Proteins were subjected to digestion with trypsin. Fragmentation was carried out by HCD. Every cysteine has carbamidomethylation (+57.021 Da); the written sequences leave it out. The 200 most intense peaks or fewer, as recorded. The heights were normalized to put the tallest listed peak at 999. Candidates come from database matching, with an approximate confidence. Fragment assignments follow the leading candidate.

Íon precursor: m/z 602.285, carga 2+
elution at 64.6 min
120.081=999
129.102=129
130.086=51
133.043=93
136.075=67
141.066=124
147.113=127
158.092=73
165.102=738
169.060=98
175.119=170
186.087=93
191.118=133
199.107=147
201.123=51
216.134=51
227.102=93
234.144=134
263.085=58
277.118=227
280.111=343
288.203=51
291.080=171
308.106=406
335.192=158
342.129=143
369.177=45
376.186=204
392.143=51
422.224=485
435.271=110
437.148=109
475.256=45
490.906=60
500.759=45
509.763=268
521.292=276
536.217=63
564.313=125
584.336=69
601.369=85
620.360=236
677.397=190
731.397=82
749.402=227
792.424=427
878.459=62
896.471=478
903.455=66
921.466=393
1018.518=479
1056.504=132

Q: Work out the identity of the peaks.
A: imm F 120.081; y1-H2O 129.102; y1-NH3 130.086; imm C(cam) 133.043; y1 147.113; y2-H2O 216.134; y2 234.144; internal FE 277.118; a2 280.111; b2 308.106; y3 335.192; internal FEV 376.186; y4 422.224; internal CFE 437.148; internal FEVV 475.256; y5 521.292; internal CFEV 536.217; y6 620.360; y7-H2O 731.397; y7 749.402; y8-H2O 878.459; y8 896.471; y9 1056.504

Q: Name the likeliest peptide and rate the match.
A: FCFEVVSTSK [90%]